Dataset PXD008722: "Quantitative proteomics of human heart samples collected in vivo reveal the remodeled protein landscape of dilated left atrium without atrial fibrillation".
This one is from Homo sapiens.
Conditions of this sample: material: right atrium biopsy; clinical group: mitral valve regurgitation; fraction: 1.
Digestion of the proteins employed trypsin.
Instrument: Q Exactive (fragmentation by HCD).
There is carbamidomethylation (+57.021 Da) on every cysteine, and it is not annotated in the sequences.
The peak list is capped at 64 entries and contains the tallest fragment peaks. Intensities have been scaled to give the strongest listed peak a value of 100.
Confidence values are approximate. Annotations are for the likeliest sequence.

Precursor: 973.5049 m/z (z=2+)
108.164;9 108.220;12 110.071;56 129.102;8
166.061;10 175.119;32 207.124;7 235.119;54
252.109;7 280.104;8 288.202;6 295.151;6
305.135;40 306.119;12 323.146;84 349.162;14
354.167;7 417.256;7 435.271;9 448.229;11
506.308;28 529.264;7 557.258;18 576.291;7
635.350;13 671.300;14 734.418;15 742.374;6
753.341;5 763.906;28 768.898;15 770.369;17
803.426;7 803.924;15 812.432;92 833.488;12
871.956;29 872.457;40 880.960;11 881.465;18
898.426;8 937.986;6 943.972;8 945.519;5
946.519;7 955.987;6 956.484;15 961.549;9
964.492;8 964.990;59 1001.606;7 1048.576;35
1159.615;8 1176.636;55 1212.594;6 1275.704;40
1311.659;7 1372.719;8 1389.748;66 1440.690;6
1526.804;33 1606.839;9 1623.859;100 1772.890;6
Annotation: {"175.119": "y1 +R", "288.202": "y2 +I", "435.271": "y3 +F", "506.308": "y4 +A", "635.350": "y5 +E", "734.418": "y6 +V", "833.488": "y7 +V", "961.549": "y8 +Q", "1048.576": "y9 +S", "1176.636": "y10 +Q", "1275.704": "y11 +V", "1389.748": "y12 +N", "1526.804": "y13 +H", "763.906": "y13 2+", "1623.859": "y14 +P", "812.432": "y14 2+", "880.960": "y15 2+ +H", "937.986": "y16 2+ +N", "323.146": "b3 +ANH", "557.258": "b5 +PH", "671.300": "b6 +N", "770.369": "b7 +V", "898.426": "b8 +Q", "1212.594": "b11 +SQV", "1311.659": "b12 +V", "1440.690": "b13 +E", "1159.615": "y10-NH3", "1372.719": "y12-NH3", "1606.839": "y14-NH3", "803.426": "y14-H2O 2+", "803.924": "y14-NH3 2+", "871.956": "y15-H2O 2+", "872.457": "y15-NH3 2+", "305.135": "b3-H2O", "306.119": "b3-NH3", "753.341": "b7-NH3", "295.151": "a3", "529.264": "a5", "742.374": "a7", "964.492": "p-H2O 2+", "964.990": "p-NH3 2+", "207.124": "internal-HP-CO", "235.119": "internal-HP", "252.109": "internal-NH", "349.162": "internal-NHP", "448.229": "internal-PHNV", "576.291": "internal-PHNVQ", "110.071": "Imm-H", "881.465": "y15 2+ isotope"}
ID: ANHPHNVQSQVVEAFIR 0.99
Modified residues: none | Elemental formula: C85H132N28O25 | Theoretical neutral mass: 1944.9918 Da | Mass error: +1.7 ppm | Intensity explained: 90% | Bonds covered: 16 of 16